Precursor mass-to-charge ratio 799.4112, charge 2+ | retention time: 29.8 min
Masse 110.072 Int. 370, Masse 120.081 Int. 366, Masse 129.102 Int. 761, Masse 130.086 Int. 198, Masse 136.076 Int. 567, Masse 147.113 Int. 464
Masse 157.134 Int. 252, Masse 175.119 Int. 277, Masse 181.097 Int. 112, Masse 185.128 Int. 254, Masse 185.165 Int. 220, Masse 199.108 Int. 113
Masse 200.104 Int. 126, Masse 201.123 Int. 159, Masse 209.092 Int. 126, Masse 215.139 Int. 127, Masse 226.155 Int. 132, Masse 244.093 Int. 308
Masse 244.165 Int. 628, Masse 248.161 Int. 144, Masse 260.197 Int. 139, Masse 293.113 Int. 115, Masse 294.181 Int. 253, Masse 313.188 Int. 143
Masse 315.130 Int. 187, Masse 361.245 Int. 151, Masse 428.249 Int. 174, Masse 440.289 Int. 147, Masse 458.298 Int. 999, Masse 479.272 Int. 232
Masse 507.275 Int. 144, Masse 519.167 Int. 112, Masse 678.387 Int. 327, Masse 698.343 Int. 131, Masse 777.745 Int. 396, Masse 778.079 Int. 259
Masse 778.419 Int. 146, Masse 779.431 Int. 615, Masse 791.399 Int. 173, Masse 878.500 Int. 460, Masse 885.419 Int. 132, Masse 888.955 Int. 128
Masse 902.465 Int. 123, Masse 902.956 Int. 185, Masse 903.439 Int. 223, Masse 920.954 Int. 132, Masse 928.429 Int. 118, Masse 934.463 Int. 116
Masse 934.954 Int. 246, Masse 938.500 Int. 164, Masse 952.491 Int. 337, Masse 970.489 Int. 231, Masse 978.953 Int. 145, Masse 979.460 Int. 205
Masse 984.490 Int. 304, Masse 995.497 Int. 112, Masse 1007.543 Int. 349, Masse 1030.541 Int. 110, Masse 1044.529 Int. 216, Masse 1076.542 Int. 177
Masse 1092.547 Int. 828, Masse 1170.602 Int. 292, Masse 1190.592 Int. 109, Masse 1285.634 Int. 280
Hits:
1. LAQDYEVTGYPTLK (prob. 99%)
Modified residues: none; Molecular formula: C73H112N16O24; Monoisotopic mass: 1596.8035 Da; Backbone bonds with an ion: 11 of 13; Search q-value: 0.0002; Order taken from the database: L1-A2, G9-Y10
Assigned peaks: 129.102 (y1-H2O) | 130.086 (y1-NH3) | 136.076 (imm Y) | 147.113 (y1) | 157.134 (a2) | 185.128 (b2) | 260.197 (y2) | 313.188 (b3) | 315.130 (internal AQD) | 361.245 (y3) | 440.289 (y4-H2O) | 458.298 (y4) | 678.387 (y6) | 698.343 (y12-H2O 2+) | 779.431 (y7) | 878.500 (y8) | 1007.543 (y9) | 1170.602 (y10) | 1285.634 (y11)

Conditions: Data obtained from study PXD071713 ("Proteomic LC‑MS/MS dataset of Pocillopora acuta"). Sample organism: Pocillopora acuta. Experimental condition: material: whole larvae (pool of 10); time: stage 4 settler. For digestion, trypsin was used. Spectra from Q Exactive HF, fragmentation method HCD.